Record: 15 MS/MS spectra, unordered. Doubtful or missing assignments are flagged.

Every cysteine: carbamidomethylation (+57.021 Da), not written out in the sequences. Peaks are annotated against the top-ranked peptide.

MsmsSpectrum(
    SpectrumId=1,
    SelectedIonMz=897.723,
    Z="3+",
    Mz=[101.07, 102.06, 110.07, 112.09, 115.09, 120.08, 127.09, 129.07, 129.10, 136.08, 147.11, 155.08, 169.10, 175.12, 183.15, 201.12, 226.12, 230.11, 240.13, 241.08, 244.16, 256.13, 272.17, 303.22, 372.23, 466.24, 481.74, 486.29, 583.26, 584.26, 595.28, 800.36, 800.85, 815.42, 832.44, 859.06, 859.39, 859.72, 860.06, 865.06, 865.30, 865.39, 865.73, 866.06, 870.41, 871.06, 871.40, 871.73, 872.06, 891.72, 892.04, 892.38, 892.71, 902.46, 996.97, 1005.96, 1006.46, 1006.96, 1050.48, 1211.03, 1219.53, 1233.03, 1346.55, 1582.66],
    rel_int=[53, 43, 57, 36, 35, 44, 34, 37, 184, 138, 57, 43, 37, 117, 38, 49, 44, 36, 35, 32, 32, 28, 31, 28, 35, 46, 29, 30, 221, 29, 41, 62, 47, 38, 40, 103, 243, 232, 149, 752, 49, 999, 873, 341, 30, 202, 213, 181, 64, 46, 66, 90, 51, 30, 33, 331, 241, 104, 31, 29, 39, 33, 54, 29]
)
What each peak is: no assignments
Proposed sequence: no confident match

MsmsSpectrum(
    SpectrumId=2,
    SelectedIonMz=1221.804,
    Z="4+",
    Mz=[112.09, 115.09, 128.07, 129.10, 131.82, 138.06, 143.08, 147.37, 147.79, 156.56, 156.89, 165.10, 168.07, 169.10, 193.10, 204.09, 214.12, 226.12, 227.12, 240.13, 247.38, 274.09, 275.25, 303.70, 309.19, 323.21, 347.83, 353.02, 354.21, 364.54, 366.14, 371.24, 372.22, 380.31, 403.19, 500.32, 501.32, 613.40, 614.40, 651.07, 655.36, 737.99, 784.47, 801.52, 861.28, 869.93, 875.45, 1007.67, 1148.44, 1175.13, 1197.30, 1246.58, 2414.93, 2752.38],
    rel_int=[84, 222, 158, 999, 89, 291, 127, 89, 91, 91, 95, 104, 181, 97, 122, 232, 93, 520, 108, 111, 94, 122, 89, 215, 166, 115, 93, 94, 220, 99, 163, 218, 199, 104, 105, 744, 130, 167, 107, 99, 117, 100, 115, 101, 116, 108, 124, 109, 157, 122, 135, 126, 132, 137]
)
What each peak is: no assignments
Proposed sequence: unassigned

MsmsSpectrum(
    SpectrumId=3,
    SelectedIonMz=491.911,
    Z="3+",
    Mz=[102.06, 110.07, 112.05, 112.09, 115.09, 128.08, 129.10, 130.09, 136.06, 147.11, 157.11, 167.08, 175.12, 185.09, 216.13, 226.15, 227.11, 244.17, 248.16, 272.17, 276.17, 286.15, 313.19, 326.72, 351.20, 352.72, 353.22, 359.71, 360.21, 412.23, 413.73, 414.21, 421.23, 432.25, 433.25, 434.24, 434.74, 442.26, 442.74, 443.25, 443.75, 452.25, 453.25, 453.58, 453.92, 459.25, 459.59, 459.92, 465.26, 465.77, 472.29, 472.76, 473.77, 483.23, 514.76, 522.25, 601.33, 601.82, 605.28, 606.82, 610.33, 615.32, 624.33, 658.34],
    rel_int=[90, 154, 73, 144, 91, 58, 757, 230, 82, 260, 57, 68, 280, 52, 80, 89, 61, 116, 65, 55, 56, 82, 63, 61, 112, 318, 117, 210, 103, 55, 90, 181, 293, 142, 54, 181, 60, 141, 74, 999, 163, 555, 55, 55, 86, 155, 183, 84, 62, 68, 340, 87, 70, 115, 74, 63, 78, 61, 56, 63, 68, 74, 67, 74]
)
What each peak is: no assignments
Proposed sequence: not identified

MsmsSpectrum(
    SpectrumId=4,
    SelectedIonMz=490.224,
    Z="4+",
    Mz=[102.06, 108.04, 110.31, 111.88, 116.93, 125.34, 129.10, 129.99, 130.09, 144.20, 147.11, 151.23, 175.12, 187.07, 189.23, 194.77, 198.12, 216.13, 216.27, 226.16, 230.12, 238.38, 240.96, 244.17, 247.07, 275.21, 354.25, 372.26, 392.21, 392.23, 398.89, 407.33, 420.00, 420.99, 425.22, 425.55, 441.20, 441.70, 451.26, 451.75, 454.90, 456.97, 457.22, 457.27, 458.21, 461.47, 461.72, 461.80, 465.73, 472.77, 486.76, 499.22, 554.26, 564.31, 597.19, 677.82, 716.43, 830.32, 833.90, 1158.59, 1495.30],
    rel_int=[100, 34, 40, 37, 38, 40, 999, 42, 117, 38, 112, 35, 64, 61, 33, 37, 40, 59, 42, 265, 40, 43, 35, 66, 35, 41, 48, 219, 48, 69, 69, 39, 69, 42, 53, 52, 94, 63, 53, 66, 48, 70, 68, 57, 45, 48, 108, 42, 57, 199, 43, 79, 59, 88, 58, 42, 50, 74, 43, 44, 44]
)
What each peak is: no assignments
Proposed sequence: no peptide assigned

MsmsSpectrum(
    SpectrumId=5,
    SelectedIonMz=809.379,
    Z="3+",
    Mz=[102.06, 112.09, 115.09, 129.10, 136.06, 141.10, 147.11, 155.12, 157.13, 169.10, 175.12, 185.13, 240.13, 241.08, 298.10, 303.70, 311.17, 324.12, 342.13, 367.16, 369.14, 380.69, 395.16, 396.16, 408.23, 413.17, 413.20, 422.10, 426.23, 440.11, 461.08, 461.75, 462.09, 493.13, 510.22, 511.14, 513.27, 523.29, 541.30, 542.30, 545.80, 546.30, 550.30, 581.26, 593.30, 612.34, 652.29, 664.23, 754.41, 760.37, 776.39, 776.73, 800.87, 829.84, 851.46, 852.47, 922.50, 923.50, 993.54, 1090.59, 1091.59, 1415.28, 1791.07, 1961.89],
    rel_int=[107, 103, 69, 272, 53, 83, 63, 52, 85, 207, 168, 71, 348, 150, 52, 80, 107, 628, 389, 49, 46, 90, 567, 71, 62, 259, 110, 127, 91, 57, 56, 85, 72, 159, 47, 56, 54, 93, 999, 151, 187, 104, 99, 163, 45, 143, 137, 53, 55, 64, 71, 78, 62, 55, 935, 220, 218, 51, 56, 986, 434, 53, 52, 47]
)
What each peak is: no assignments
Proposed sequence: unidentified

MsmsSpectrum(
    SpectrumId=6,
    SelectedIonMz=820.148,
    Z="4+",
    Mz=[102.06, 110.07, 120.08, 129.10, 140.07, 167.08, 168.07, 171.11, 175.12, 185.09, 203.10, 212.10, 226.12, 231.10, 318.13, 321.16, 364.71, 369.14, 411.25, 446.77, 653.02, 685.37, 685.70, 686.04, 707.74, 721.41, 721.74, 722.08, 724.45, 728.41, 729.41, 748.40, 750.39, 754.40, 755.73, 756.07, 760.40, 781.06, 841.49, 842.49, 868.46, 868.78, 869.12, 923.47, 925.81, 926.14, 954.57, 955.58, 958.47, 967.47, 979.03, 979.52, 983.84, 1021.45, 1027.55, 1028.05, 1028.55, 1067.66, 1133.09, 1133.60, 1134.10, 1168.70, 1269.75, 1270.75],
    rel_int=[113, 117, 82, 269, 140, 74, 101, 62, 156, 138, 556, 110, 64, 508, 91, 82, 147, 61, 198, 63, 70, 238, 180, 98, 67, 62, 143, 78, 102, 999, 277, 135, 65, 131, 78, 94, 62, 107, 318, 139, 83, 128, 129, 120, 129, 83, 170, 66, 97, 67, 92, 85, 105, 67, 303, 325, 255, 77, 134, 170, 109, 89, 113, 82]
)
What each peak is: no assignments
Proposed sequence: unknown

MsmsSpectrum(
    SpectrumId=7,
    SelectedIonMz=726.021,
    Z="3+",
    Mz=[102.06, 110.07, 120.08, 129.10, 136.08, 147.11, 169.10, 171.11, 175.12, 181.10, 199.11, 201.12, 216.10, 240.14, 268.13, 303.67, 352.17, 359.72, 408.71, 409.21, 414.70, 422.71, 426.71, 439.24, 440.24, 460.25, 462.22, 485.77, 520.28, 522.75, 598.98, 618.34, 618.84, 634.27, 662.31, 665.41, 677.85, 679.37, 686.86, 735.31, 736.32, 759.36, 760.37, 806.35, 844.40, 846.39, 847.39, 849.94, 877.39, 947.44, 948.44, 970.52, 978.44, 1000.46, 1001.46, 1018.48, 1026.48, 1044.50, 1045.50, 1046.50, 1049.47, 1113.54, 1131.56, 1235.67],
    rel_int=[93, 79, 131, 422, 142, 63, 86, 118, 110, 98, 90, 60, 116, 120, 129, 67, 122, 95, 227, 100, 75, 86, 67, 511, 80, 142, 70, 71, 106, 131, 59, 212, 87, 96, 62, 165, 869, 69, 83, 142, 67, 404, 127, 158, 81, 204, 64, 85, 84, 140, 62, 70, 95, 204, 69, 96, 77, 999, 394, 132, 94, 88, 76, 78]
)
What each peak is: no assignments
Proposed sequence: unidentified

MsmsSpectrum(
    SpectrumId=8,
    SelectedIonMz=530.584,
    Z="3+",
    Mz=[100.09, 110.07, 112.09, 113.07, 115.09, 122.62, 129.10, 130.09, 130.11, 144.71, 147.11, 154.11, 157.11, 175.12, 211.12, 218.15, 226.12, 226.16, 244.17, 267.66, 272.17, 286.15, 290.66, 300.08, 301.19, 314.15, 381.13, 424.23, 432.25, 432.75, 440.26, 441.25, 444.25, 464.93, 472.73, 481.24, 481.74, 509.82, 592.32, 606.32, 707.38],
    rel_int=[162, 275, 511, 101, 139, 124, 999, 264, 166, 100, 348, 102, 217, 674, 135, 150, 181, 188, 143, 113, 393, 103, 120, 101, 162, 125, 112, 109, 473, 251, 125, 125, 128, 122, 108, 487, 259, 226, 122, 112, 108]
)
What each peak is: no assignments
Proposed sequence: unknown

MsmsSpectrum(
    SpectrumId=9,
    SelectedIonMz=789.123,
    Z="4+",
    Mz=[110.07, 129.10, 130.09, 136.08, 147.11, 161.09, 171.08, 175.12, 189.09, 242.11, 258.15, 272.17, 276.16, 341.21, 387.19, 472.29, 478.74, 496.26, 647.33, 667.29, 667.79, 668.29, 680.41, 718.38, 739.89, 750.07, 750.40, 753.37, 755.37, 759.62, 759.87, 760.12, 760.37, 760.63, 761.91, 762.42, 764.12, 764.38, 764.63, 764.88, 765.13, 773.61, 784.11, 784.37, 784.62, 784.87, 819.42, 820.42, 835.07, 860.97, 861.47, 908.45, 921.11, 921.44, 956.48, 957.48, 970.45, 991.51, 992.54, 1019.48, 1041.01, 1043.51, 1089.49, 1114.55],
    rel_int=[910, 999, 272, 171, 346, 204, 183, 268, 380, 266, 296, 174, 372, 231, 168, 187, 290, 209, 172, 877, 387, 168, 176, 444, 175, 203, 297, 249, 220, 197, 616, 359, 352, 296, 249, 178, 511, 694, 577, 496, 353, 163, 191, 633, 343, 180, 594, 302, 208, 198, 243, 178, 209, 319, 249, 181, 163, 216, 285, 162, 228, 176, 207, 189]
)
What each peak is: no assignments
Proposed sequence: no peptide assigned

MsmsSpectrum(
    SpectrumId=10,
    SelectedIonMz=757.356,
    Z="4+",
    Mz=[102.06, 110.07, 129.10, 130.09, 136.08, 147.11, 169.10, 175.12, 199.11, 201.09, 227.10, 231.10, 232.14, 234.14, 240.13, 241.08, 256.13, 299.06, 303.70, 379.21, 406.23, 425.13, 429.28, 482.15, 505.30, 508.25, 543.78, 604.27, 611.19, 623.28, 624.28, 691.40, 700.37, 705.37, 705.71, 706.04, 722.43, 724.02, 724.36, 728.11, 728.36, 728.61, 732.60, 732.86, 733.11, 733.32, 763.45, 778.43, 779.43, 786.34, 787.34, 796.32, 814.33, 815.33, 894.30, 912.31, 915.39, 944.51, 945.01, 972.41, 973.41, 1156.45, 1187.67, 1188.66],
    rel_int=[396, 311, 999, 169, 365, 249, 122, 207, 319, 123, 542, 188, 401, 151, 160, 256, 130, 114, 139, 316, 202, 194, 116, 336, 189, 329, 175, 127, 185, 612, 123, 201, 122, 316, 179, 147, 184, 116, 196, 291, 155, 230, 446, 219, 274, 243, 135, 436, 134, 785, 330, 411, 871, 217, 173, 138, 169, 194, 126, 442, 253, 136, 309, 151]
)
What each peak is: no assignments
Proposed sequence: unidentified

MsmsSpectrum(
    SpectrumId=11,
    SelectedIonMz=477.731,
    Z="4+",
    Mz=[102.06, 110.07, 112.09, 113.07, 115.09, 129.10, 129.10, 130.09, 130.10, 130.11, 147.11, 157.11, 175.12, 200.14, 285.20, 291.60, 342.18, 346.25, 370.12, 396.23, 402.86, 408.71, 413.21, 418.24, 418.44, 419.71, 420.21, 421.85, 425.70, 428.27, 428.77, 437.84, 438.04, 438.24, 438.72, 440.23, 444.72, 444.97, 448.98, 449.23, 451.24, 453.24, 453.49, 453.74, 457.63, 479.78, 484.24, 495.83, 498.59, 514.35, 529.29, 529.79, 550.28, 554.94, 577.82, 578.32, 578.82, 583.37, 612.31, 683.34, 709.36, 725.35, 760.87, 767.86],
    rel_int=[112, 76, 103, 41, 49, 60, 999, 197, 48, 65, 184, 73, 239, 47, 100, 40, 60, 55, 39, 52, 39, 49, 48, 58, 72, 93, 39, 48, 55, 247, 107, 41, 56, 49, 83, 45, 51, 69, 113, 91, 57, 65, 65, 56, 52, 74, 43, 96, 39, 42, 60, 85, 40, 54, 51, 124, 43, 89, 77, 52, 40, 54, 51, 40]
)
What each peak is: no assignments
Proposed sequence: unassigned

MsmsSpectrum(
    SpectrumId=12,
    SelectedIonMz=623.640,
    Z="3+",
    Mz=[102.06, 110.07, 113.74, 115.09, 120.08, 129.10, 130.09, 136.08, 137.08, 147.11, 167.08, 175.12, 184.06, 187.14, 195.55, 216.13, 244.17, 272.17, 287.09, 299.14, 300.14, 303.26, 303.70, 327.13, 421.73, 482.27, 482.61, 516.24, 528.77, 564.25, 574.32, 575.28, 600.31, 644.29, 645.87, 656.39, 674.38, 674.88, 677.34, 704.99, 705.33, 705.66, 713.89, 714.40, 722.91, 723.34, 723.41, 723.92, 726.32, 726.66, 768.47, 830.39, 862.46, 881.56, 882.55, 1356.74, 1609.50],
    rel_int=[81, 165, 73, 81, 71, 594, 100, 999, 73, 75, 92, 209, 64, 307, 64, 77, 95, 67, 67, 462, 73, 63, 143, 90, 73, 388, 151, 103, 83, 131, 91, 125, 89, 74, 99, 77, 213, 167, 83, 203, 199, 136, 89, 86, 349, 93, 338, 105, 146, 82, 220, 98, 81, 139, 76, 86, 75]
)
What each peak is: y1 +K 147.11; y13²⁺ 723.41; b2 +YY 327.13; b15³⁺ 575.28; y1-H2O 129.10; y7-H3PO4 768.47; y8-H3PO4 881.56; y12-H3PO4²⁺ 645.87; y13-H3PO4²⁺ 674.38; y13-H2O²⁺ 714.40; a2 299.14; y13³⁺ or y14-H3PO4³⁺ 482.61; immonium H 110.07; immonium Y 136.08; y8-H3PO4 iso1 882.55
Proposed sequence: YYPGGSQHLISRPS(+79.97)VK (confidence 75%); else YYPGGSQHLIS(+79.97)RPSVK (confidence 10%); else none of these (confidence 15%)
Species: Homo sapiens

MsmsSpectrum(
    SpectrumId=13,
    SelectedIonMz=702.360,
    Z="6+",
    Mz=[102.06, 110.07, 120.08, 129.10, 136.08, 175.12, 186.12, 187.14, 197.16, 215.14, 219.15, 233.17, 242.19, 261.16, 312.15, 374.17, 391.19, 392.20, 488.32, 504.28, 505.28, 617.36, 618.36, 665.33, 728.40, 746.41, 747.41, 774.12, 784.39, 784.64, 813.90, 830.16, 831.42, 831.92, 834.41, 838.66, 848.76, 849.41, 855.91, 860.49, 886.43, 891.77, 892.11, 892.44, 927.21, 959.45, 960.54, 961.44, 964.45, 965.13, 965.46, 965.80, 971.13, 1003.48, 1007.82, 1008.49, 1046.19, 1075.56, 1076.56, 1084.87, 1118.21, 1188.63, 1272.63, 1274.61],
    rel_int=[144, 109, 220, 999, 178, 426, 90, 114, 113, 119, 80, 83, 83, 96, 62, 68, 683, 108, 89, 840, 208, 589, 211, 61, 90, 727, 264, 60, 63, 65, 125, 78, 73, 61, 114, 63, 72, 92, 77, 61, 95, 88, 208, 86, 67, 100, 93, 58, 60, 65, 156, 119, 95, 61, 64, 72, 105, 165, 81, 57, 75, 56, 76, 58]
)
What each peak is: no assignments
Proposed sequence: unknown

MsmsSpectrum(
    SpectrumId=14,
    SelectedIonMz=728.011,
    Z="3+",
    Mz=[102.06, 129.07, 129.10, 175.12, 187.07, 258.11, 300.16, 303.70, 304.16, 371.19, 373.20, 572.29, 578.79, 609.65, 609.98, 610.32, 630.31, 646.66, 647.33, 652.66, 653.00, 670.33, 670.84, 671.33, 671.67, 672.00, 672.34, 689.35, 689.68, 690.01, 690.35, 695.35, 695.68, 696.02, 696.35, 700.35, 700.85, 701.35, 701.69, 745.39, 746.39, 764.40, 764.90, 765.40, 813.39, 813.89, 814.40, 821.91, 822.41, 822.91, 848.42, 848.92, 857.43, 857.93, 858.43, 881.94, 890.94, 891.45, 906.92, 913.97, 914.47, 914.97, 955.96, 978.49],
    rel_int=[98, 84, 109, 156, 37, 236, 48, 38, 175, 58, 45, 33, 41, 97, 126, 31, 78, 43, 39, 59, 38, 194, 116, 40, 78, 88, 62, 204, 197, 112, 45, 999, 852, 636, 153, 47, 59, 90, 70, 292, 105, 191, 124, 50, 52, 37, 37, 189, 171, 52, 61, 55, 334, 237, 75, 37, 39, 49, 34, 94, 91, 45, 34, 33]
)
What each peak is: no assignments
Proposed sequence: no confident match

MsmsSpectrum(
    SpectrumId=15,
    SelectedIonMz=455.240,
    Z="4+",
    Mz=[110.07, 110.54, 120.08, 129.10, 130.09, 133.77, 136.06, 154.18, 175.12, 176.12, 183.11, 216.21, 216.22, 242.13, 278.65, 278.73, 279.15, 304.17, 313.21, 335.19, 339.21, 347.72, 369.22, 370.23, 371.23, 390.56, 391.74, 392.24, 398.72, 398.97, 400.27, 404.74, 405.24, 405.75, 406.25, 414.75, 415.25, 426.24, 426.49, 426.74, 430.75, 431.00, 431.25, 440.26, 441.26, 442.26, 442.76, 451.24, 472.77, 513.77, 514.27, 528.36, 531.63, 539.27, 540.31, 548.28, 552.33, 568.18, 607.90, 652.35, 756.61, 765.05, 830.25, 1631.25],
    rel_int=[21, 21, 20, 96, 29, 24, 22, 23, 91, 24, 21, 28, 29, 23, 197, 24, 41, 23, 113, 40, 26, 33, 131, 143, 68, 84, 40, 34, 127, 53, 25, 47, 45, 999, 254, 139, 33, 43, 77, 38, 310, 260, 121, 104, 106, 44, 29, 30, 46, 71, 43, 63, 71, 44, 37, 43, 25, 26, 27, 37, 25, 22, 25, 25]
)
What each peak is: no assignments
Proposed sequence: not identified

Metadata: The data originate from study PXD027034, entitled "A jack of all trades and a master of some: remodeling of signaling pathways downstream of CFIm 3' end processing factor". Taxon: Homo sapiens. Instrument | Q Exactive HF. MS2 resolution: low (0.5 m/z tolerance).